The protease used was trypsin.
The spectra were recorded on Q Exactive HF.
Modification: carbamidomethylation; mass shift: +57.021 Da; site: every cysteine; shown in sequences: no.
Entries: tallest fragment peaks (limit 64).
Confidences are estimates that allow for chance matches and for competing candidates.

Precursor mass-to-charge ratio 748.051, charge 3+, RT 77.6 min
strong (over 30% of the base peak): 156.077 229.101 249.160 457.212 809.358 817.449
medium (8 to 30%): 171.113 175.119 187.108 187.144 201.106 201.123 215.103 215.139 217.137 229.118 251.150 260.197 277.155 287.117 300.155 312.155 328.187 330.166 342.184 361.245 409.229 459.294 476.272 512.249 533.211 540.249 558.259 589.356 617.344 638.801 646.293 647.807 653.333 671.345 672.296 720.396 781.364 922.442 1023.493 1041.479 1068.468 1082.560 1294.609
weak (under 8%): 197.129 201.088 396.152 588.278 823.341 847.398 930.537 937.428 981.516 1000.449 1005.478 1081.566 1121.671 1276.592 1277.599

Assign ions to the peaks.
y2+ +IK (260.197); y3+ +T (361.245); y4+ +D (476.272); y5+ +I (589.356); y6+ +M (720.396); y7+ +P (817.449); y7++ (409.229); y8+ +L (930.537); b2+ +LY (277.155); b5+ +EEH (672.296); b6+ +H (809.358); b7+ +L (922.442); b8+ +T (1023.493); b8++ (512.249); b8-H2O+ (1005.478); b11-H2O+ (1294.609); b11-H2O++ (647.807); a2+ (249.160); a6+ (781.364); int IDT-H2O (312.155); int IDT (330.166); int LPM (342.184); int EEH (396.152); int PMID (457.212); int EEHH (533.211); int PMIDT (558.259); int PMIDTI (671.345)

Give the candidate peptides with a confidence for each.
LYEEHHLTSTTLPMIDTIK - high

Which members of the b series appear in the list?
b2, b5, b6, b7 and b8.

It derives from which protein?
HAD family hydrolase (LB359_06770, A0AAW4Y783), residues 68 to 86; number of other genes with the same peptide: 10.

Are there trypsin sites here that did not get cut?
It has none.